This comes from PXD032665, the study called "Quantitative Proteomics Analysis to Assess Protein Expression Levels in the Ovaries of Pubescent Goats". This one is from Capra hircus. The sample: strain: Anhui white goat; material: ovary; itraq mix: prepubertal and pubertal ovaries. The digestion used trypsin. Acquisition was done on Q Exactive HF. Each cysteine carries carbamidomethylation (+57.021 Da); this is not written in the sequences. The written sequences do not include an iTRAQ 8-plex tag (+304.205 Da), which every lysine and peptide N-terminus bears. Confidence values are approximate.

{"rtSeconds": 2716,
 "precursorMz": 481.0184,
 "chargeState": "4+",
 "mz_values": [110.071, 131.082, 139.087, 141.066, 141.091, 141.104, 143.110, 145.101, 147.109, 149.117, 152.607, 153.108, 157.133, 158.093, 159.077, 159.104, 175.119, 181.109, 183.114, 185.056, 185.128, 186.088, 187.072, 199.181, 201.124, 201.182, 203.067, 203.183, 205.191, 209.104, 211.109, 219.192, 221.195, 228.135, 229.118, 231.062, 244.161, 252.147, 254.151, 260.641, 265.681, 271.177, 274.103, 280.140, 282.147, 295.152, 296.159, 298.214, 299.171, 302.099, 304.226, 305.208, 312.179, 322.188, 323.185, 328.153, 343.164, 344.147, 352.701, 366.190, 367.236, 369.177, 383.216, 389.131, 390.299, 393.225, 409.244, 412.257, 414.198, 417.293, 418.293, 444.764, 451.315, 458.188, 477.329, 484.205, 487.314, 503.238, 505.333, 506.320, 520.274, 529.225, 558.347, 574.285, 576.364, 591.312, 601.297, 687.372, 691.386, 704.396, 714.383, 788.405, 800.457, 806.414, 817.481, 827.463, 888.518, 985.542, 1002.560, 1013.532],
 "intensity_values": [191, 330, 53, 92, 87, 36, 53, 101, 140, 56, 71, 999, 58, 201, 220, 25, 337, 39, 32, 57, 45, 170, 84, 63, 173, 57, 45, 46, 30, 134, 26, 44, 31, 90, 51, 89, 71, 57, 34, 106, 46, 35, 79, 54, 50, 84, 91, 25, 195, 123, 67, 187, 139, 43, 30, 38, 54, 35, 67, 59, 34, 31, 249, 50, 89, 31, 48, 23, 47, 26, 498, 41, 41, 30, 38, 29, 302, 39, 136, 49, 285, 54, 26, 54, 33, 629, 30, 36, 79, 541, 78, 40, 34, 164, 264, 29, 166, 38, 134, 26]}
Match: LSADDLNALIAHAHR
Confidence: almost certain
Explained intensity: 70% | Order not shown by the fragments: none
Ion assignments: 110.071 = imm. H | 131.082 = int SA-CO | 141.066 = int SA-H2O | 157.133 = int AL-CO | 158.093 = y1-NH3 | 159.077 = int SA | 175.119 = y1 | 181.109 = int AH-CO | 185.128 = int AL | 186.088 = int NA | 187.072 = int AD | 201.124 = int DL-CO | 203.067 = int DD-CO | 209.104 = int AH | 228.135 = int LN | 229.118 = int DL | 231.062 = int DD | 260.641 = y4++ | 274.103 = int SAD | 280.140 = int AHA | 295.152 = y2-NH3 | 296.159 = y5++ | 298.214 = int ALI | 299.171 = int LNA | 302.099 = int ADD | 312.179 = y2 | 322.188 = int IAH | 343.164 = int DLN | 344.147 = int DDL | 352.701 = y6++ | 366.190 = y3-NH3 | 383.216 = y3 | 389.131 = int SADD | 390.299 = a1 | 393.225 = int IAHA | 409.244 = y7++ | 412.257 = int LNAL | 414.198 = int DLNA | 418.293 = b1 | 444.764 = y8++ | 458.188 = int DDLN | 487.314 = b2-H2O | 505.333 = b2 | 520.274 = y4 | 574.285 = y5-NH3 | 576.364 = b3 | 591.312 = y5 | 687.372 = y6-NH3 | 704.396 = y6 | 788.405 = b5-H2O | 800.457 = y7-NH3 | 806.414 = b5 | 817.481 = y7 | 888.518 = y8 | 985.542 = y9-NH3 | 1002.560 = y9